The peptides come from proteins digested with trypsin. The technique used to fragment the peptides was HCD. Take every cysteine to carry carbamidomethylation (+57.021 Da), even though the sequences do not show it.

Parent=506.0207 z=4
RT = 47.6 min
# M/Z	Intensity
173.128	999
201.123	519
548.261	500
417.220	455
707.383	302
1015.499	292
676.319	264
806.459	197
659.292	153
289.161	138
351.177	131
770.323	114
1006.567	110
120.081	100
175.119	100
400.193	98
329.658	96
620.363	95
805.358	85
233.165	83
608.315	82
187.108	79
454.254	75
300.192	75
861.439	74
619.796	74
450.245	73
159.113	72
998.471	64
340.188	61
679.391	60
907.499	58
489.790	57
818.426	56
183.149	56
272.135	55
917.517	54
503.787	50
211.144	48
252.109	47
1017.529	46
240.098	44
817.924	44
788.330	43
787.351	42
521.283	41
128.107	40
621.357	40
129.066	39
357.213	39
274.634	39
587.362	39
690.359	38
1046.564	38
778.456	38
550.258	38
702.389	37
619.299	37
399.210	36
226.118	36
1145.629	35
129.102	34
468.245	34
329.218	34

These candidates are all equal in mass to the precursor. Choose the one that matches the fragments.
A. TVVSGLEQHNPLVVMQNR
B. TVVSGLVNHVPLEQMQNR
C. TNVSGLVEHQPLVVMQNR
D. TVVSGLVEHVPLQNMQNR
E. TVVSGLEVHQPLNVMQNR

B (TVVSGLVNHVPLEQMQNR). The b and y ion matches total 9 for A, 16 for B, 5 for C, 9 for D and 9 for E.

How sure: 0.99
Marked peaks:
159.113,internal VS-28
173.128,a(2)
175.119,y(1)
183.149,internal PL-28
187.108,internal VS
201.123,b(2)
211.144,internal PL
252.109,internal NH
272.135,y(2)-17
274.634,y(4)^2
289.161,y(2)
300.192,b(3)
340.188,internal PLE
351.177,internal VNH
357.213,internal VSGL
399.210,y(3)-18
400.193,y(3)-17
417.220,y(3)
450.245,internal VNHV
454.254,b(9)^2
468.245,internal PLEQ
503.787,b(10)^2
548.261,y(4)
659.292,y(5)-17
676.319,y(5)
787.351,y(6)-18
788.330,y(6)-17
805.358,y(6)
817.924,y(14)^2
818.426,y(14)^2 iso1
861.439,y(15)^2
907.499,b(9)
998.471,y(8)-17
1006.567,b(10)
1015.499,y(8)